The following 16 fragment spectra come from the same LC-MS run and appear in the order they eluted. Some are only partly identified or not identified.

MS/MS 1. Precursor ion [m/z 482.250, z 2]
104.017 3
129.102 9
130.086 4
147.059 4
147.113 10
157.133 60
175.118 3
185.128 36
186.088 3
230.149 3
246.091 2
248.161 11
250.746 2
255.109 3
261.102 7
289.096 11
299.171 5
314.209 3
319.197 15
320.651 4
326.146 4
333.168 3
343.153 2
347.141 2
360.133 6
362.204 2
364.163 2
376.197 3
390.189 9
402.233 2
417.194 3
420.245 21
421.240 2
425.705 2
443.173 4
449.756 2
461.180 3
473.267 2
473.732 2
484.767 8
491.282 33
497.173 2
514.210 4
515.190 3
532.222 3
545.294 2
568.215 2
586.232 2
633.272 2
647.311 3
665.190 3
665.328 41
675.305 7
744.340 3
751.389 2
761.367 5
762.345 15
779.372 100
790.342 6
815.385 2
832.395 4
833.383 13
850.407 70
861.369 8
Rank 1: LANC(pam)ATATK [90%]
Elemental formula: C39H70N12O14S
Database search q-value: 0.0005
Species: Akkermansia muciniphila
Precursor neutral mass: 962.485 Da
Stretches of unproven order: none
Assignments:
mz,ion
129.102,y1-H2O
130.086,y1-NH3
147.113,y1
157.133,a2
185.128,b2
186.088,int AN
230.149,y2-H2O
246.091,int C(pam)A
248.161,y2
261.102,int NC(pam)-CO
289.096,int NC(pam)
299.171,b3
319.197,y3
333.168,y6(2+)
360.133,int ANC(pam)
390.189,y7(2+)
402.233,y4-H2O
417.194,y8-NH3(2+)
420.245,y4
425.705,y8(2+)
461.180,int NC(pam)AT
473.267,y5-H2O
473.732,prec-NH3(2+)
491.282,y5
647.311,y6-H2O
665.328,y6
762.345,y7-NH3
779.372,y7
832.395,y8-H2O
833.383,y8-NH3
850.407,y8

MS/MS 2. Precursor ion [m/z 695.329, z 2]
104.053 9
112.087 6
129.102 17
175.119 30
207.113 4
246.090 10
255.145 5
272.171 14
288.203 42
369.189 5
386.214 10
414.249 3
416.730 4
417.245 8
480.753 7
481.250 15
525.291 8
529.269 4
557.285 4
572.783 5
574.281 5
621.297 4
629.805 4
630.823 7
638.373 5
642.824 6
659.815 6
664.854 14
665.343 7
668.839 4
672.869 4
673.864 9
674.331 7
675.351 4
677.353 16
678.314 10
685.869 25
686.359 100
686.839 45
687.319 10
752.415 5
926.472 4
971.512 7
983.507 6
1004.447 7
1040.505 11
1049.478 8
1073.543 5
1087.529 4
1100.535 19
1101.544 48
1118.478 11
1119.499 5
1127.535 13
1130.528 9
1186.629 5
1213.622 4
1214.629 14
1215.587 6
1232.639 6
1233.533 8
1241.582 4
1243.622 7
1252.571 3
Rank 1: MNSGGC(pam)NIRNPR [75%]
Precursor neutral mass: 1388.643 Da
Assignments:
mz,ion
104.053,Imm-M
112.087,Imm-R-NH3
175.119,y1
246.090,b2
255.145,y2-NH3
272.171,y2
369.189,y3-NH3
386.214,y3
525.291,y4-NH3
529.269,y9(2+)
572.783,y10(2+)
621.297,y11-NH3(2+)
629.805,y11(2+)
638.373,y5-NH3
752.415,y6-NH3
1004.447,b9
1040.505,y9-NH3
1118.478,b10
1127.535,y10-NH3
1241.582,y11-NH3

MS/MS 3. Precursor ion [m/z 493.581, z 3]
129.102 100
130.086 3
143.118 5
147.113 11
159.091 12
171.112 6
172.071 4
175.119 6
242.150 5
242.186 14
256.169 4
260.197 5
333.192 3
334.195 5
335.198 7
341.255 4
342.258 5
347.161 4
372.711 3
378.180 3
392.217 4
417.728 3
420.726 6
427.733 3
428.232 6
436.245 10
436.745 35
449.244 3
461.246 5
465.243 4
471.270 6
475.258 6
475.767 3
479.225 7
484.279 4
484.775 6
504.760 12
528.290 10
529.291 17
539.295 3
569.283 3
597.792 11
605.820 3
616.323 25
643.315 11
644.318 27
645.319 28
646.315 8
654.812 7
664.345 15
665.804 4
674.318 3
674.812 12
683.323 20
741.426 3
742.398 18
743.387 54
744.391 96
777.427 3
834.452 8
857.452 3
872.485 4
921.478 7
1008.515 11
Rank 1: LGNGESSGLGKTC(pam)GK [75%]
Precursor neutral mass: 1477.721 Da
Assignments:
mz,ion
129.102,y1-H2O
130.086,y1-NH3
143.118,a2
147.113,y1
171.112,b2
378.180,y3
417.728,y8(2+)
461.246,y9(2+)
479.225,y4
504.760,y10(2+)
569.283,y11(2+)
597.792,y12(2+)
654.812,y13(2+)
664.345,y6
674.318,y14-H2O(2+)
674.812,y14-NH3(2+)
683.323,y14(2+)
777.427,y7
834.452,y8
921.478,y9
1008.515,y10

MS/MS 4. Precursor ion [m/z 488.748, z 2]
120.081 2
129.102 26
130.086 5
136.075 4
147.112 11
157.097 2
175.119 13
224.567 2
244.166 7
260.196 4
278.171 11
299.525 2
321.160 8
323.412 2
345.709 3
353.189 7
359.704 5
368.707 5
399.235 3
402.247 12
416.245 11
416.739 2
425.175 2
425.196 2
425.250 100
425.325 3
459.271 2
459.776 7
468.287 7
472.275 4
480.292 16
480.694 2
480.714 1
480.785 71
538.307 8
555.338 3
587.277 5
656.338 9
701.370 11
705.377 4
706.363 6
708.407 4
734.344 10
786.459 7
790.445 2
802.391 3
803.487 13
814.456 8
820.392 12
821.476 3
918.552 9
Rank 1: GVDIRDC(pam)K [90%]
Elemental formula: C39H69N13O14S
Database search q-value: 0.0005
Species: Akkermansia muciniphila
Precursor neutral mass: 975.481 Da
Stretches of unproven order: G1-V2, I4-D6
Assignments:
mz,ion
129.102,a2
130.086,y1-NH3
147.112,y1
157.097,b2
321.160,y2
353.189,y5(2+)
656.338,b6
705.377,y5
802.391,y6-H2O
820.392,y6

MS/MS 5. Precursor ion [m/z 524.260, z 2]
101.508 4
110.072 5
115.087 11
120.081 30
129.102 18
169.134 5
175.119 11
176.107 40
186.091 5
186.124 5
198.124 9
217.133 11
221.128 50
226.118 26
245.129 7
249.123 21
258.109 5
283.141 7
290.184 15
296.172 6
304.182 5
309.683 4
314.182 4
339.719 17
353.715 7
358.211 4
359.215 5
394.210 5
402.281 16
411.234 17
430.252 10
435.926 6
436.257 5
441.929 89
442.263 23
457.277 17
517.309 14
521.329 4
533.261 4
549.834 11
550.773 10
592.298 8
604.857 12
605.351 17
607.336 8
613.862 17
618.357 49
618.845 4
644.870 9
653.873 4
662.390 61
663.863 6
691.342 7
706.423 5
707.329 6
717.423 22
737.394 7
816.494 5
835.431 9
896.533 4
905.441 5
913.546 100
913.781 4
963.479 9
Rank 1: AADVEAC(pam)VAK [25%]
Precursor neutral mass: 1046.505 Da
Assignments:
mz,ion
115.087,a2
129.102,y1-H2O
258.109,b3
691.342,y6
905.441,y8

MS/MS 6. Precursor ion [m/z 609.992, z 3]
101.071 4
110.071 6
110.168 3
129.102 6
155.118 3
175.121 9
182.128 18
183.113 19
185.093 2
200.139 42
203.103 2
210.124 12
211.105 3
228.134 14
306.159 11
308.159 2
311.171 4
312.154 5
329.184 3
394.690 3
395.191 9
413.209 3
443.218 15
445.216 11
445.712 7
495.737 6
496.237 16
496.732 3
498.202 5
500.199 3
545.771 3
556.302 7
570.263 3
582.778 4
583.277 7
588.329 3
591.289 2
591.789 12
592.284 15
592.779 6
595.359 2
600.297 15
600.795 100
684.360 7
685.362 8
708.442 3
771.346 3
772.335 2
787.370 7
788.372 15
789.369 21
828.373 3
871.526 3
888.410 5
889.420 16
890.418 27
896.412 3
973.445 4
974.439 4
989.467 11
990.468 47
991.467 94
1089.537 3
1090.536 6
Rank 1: LRPDLIYKGPM(ox)NHEK isolated at M+1 [70%]
Precursor neutral mass: 1826.954 Da (M+1 peak)
Assignments:
mz,ion
110.071,Imm-H
129.102,y1-H2O
175.121,b3-H2O(2+)
588.329,prec-CH4SO(3+)
595.359,b5
708.442,b6
771.346,y6
828.373,y7

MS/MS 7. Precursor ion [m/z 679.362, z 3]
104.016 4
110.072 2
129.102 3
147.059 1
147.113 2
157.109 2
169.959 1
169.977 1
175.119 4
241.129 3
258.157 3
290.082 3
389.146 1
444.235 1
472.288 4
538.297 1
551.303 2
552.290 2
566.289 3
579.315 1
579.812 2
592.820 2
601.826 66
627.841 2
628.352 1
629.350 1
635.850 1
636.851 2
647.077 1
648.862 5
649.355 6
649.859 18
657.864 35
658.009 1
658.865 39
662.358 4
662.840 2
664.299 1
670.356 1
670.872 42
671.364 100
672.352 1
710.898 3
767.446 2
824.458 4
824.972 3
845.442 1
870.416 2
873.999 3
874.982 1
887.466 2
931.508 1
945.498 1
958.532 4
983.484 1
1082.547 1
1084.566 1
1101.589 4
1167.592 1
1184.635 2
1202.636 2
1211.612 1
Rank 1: C(pam)DVNISLRPHGQKELGAK [40%]
Precursor neutral mass: 2035.064 Da
Assignments:
mz,ion
110.072,Imm-H
129.102,y1-H2O
147.059,a1
147.113,y1
290.082,b2
389.146,b3
658.865,y12-NH3(2+)
710.898,y13(2+)
767.446,y14(2+)
824.458,y15(2+)
873.999,y16(2+)
931.508,y17(2+)
945.498,b17(2+)

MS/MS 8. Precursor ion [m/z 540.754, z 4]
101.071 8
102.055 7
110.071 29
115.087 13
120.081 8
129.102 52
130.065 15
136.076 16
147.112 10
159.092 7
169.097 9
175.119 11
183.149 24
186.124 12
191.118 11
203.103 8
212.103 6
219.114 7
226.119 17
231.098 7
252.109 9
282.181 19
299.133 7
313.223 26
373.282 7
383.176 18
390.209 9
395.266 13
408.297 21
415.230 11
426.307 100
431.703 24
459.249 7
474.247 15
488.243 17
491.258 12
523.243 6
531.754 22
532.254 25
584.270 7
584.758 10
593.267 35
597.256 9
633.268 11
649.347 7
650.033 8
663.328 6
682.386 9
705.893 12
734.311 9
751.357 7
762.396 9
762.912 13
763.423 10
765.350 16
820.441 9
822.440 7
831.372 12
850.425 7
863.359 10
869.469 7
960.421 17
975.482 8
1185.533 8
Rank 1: KGCNHGPAPIPQEGN(-nh3)WTQSR [70%]
Precursor neutral mass: 2158.987 Da
Assignments:
mz,ion
101.071,Imm-Q
102.055,Imm-E
110.071,Imm-H
159.092,Imm-W
169.097,b2-NH3
175.119,y1
186.124,b2
226.119,int GPA
282.181,int API
299.133,b6(2+)
383.176,b8(2+)
390.209,y3
431.703,b9(2+)
488.243,b10(2+)
491.258,y4
584.758,y10-NH3(2+)
593.267,y10(2+)
597.256,b6
765.350,b8
831.372,y7
960.421,y8
975.482,b10
1185.533,y10

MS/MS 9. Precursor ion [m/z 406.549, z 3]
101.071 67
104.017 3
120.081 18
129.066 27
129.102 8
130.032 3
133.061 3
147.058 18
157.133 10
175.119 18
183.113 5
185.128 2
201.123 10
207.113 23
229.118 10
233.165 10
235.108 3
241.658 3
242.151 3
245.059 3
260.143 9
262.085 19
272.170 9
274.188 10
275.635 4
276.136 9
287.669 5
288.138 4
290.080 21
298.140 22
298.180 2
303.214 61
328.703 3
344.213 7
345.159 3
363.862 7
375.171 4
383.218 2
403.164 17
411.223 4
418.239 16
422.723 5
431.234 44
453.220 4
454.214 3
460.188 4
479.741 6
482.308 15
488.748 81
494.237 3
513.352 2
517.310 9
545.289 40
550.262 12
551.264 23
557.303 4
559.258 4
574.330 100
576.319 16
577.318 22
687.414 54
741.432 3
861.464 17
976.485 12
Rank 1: GALDC(pam)LGVDKR [90%]
Elemental formula: C50H88N16O17S
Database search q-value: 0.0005
Species: Akkermansia muciniphila
Precursor neutral mass: 1216.625 Da
Stretches of unproven order: G1-A2
Assignments:
mz,ion
101.071,a2
129.066,b2
157.133,int AL-CO
175.119,y1
185.128,int AL
201.123,int LD-CO
229.118,int LD
242.151,b3
260.143,int C(pam)L-CO
262.085,int DC(pam)-CO
287.669,y5(2+)
288.138,int C(pam)L
290.080,int DC(pam)
303.214,y2
344.213,y6(2+)
345.159,int C(pam)LG
363.862,y9(3+)
403.164,int LDC(pam)
418.239,y3
422.723,y7-NH3(2+)
431.234,y7(2+)
460.188,int DC(pam)LG
479.741,y8-H2O(2+)
488.748,y8(2+)
517.310,y4
545.289,y9(2+)
557.303,y5-NH3
574.330,y5
687.414,y6
861.464,y7
976.485,y8

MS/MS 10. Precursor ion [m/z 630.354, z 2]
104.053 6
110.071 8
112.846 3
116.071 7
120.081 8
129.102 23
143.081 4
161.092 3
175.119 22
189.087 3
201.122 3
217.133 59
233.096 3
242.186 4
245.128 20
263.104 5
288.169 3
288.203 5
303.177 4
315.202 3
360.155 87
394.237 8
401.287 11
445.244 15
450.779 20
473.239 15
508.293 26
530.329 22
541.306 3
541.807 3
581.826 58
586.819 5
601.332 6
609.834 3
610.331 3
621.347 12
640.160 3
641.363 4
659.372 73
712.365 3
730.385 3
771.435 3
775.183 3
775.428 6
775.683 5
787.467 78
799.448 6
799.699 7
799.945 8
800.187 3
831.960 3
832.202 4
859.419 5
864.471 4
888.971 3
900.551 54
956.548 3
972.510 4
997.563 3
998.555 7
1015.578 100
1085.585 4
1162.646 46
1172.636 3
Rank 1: PFDLKEEILR [99%]
Elemental formula: C58H94N14O17
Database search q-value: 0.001
Species: Akkermansia muciniphila
Precursor neutral mass: 1258.693 Da
Termini: one end was not made by the enzyme
Stretches of unproven order: none
Assignments:
mz,ion
120.081,Imm-F
175.119,y1
217.133,a2
242.186,int LK
245.128,b2
263.104,int FD
288.203,y2
360.155,b3
394.237,y6(2+)
401.287,y3
445.244,a4
450.779,y7(2+)
473.239,b4
508.293,y8(2+)
530.329,y4
581.826,y9(2+)
601.332,b5
621.347,prec-H2O(2+)
641.363,y5-H2O
659.372,y5
712.365,b6-H2O
787.467,y6
859.419,b7
900.551,y7
972.510,b8
997.563,y8-H2O
998.555,y8-NH3
1015.578,y8
1085.585,b9
1162.646,y9

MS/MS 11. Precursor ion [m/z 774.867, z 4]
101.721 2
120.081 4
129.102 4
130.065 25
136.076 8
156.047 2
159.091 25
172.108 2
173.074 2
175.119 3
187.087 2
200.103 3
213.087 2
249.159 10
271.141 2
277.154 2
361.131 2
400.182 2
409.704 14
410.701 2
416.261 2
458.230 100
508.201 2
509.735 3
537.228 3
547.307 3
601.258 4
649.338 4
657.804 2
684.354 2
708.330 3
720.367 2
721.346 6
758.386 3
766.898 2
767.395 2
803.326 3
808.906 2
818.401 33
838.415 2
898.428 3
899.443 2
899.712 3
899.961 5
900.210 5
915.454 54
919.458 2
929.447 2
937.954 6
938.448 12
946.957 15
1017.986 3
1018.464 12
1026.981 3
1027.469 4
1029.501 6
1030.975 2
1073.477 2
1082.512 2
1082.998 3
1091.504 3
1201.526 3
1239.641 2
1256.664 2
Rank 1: QAAEQKKDLMIEFTGSDWCPPC(pam)MQLR [90%]
Elemental formula: C133H210N36O41S4
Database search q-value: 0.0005
Species: Akkermansia muciniphila
Precursor neutral mass: 3095.439 Da
Stretches of unproven order: Q1-A2, Q5-I11, E12-F13, T14-D17, Q24-L25
Assignments:
mz,ion
120.081,Imm-F
159.091,Imm-W
172.108,a2
175.119,y1
200.103,b2
271.141,b3
400.182,b4
409.704,y6(2+)
416.261,y3
458.230,y7(2+)
509.735,y8(2+)
547.307,y4
684.354,b12-H2O(2+)
721.346,y5
758.386,b13-NH3(2+)
766.898,b13(2+)
767.395,b13(2+)+i
808.906,b14-NH3(2+)
818.401,y6
898.428,y7-NH3
915.454,y7
937.954,b17-H2O(2+)
938.448,b17-NH3(2+)
946.957,b17(2+)
1018.464,y8
1091.504,b19(2+)
1239.641,b11-NH3
1256.664,b11

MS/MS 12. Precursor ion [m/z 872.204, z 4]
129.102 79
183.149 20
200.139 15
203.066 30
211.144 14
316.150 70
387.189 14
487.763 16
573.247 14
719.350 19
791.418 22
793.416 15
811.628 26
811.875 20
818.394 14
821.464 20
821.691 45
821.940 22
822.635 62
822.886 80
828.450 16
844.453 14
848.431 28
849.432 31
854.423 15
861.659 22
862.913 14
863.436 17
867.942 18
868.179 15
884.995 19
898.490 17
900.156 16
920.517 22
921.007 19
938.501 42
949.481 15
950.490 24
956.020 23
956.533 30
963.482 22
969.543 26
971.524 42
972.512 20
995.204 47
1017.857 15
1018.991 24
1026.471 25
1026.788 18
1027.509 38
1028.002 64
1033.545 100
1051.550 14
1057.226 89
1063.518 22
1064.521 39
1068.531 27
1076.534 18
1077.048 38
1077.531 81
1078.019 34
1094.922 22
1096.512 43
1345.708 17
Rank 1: SDLADAVDFNRDAALAALNKVAHHAHVIEVSSK isolated at M+1 [70%]; else SDLADAVDFN(deam)RDAALAALNKVAHHAHVIEVSSK [15%]
Species: Akkermansia muciniphila
Precursor neutral mass: 3484.787 Da (M+1 peak)
Assignments under the best match:
mz,ion
129.102,y1-H2O
203.066,b2
316.150,b3
387.189,b4
573.247,b6
828.450,y15(2+)
884.995,y16(2+)
898.490,y8
900.156,y25(3+)
920.517,y17(2+)
938.501,y26(3+)
956.020,y18(2+)
963.482,b19-H2O(2+)
969.543,y9
971.524,y27(3+)
995.204,y28(3+)
1027.509,b20-H2O(2+)
1028.002,b20-NH3(2+)
1033.545,y29(3+)
1057.226,y30(3+)
1077.048,b21-H2O(2+)
1077.531,b21-NH3(2+)
1094.922,y31(3+)

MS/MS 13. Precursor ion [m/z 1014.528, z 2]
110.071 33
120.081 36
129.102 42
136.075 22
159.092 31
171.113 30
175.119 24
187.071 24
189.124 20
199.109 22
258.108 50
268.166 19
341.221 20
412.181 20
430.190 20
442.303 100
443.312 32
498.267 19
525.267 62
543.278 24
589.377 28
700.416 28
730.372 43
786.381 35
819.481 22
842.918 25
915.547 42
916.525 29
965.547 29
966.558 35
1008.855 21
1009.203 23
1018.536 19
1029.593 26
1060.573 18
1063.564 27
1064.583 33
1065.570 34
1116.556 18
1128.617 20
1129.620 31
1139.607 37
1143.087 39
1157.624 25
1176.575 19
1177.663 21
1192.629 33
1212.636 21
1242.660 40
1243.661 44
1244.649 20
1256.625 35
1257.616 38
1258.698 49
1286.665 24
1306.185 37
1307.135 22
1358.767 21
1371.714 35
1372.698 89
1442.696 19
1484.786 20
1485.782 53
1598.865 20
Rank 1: GEAATLIENYFTQFPVVK isolated at M+1 [99%]
Elemental formula: C95H143N21O28
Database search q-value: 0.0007
Species: Akkermansia muciniphila
Precursor neutral mass: 2027.041 Da (M+1 peak)
Stretches of unproven order: G1-E2, A4-T5, F11-Q13, P15-K18
Assignments:
mz,ion
120.081,Imm-F
129.102,y1-H2O
136.075,Imm-Y
187.071,b2
258.108,b3
412.181,b5-H2O
430.190,b5
442.303,y4
525.267,b6-H2O
543.278,b6
589.377,y5
700.416,y6-NH3
965.547,y8
966.558,y8+i
1128.617,y9
1129.620,y9+i
1242.660,y10
1243.661,y10+i
1371.714,y11
1484.786,y12
1485.782,y12+i

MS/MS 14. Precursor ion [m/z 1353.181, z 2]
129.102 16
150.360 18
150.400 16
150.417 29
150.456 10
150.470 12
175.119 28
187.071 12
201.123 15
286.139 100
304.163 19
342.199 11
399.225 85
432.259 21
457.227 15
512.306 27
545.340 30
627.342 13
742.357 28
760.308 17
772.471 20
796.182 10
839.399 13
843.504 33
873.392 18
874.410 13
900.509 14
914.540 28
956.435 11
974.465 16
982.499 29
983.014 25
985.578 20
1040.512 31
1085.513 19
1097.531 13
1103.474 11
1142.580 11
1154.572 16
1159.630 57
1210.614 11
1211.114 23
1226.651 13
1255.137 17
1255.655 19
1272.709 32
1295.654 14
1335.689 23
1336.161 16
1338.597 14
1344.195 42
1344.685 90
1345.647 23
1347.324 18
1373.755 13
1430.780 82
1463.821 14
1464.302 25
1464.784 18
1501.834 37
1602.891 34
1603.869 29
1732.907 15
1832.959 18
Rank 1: DAVLIDDMTETAGTLC(pam)AAANILKER [90%]
Elemental formula: C113H193N31O41S2
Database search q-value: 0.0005
Species: Akkermansia muciniphila
Precursor neutral mass: 2704.347 Da
Stretches of unproven order: N20-I21
Assignments:
mz,ion
175.119,y1
187.071,b2
286.139,b3
304.163,y2
399.225,b4
432.259,y3
457.227,int LIDD
512.306,b5
545.340,y4
627.342,b6
742.357,b7
772.471,y6
843.504,y7
873.392,b8
914.540,y8
956.435,b9-H2O
974.465,b9
982.499,y18(2+)
985.578,y9
1097.531,y20(2+)
1103.474,b10
1142.580,y10-NH3
1159.630,y10
1210.614,y22(2+)
1211.114,y22(2+)+i
1272.709,y11
1295.654,y24(2+)
1344.195,prec-H2O(2+)
1344.685,prec-NH3(2+)
1373.755,y12
1430.780,y13
1501.834,y14
1602.891,y15
1832.959,y17

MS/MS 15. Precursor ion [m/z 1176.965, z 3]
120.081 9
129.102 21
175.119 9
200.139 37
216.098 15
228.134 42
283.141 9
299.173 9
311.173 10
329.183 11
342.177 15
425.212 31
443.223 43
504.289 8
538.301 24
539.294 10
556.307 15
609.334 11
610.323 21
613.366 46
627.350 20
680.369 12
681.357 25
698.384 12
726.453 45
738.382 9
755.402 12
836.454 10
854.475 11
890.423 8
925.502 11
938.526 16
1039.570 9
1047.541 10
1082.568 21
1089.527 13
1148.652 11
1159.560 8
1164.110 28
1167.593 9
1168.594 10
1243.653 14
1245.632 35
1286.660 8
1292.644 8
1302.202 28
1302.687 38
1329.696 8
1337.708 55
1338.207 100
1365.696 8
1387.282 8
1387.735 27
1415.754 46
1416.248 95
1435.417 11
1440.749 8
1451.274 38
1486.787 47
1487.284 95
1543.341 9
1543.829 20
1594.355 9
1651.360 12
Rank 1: NINTLAAGVALYYSVQLDEGMRPLPDIPNALAK isolated at M+1 [99%]
Elemental formula: C158H255N41O48S
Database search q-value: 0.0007
Species: Akkermansia muciniphila
Precursor neutral mass: 3527.873 Da (M+1 peak)
Stretches of unproven order: N1-I2, S14-R22, P23-L24, P25-D26, P28-K33
Assignments:
mz,ion
129.102,y1-H2O
200.139,a2
216.098,int NT
228.134,b2
283.141,int PNA
299.173,int NAL
311.173,int INT-H2O
329.183,int INT
342.177,b3
425.212,b4-H2O
443.223,b4
538.301,b5-H2O
556.307,b5
609.334,b6-H2O
610.323,b6-NH3
613.366,y6
627.350,b6
680.369,b7-H2O
681.357,b7-NH3
698.384,b7
726.453,y7
738.382,b8-NH3
755.402,b8
836.454,b9-H2O
854.475,b9
925.502,b10
938.526,y9
1082.568,y20(2+)
1148.652,y11
1164.110,y21(2+)
1245.632,y22(2+)
1286.660,b24-H2O(2+)
1302.202,y23(2+)
1337.708,y24(2+)
1338.207,y24(2+)+i
1415.754,y26(2+)
1416.248,y26(2+)+i
1451.274,y27(2+)
1486.787,y28(2+)
1487.284,y28(2+)+i
1543.341,y29(2+)

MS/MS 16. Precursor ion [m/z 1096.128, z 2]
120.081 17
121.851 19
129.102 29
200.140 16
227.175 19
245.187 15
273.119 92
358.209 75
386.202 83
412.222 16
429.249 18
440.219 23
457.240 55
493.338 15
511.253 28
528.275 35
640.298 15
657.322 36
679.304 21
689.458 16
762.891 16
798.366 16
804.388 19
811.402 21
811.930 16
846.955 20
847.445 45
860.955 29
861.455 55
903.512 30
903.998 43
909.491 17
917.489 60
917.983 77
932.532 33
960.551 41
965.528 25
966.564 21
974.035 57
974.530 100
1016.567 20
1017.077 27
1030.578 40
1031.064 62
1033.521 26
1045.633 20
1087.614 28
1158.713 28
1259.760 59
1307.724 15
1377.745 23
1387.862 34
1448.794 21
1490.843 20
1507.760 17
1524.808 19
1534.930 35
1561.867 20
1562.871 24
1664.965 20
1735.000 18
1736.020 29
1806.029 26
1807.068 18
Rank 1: ASNIAAEFKTLLENPVLLLL and a sodium ion in place of a proton (+21.982 Da), position not fixed by the fragments [90%]
Species: Akkermansia muciniphila
Precursor neutral mass: 2190.241 Da
Assignments:
mz,ion
120.081,Imm-F
227.175,y2-H2O
245.187,y2
273.119,b3
358.209,a4
386.202,b4
429.249,a5
440.219,b5-NH3
457.240,b5
511.253,b6-NH3
528.275,b6
640.298,b7-NH3
657.322,b7
762.891,b14(2+)
804.388,b8
811.402,b15(2+)
860.955,b16(2+)
861.455,b16(2+)+i
903.512,y16(2+)
917.489,b17(2+)
917.983,b17(2+)+i
932.532,y8
965.528,b18-NH3(2+)
974.035,b18(2+)
974.530,b18(2+)+i
1017.077,y18(2+)
1030.578,b19(2+)
1033.521,b10
1045.633,y9
1087.614,prec-NH3(2+)
1158.713,y10
1259.760,y11
1387.862,y12
1507.760,b14-NH3
1534.930,y13
1735.000,y15
1806.029,y16

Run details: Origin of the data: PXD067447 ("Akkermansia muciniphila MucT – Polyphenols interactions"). Sample origin: Akkermansia muciniphila ATCC BAA-835. Sample details: strain: MucT (ATCC BAA-835); material: cells; medium: basal medium; treatment: vehicle control; time: 21 h. Proteins were cut into peptides with trypsin. The spectra come from Orbitrap Exploris 480, and fragmentation was by HCD.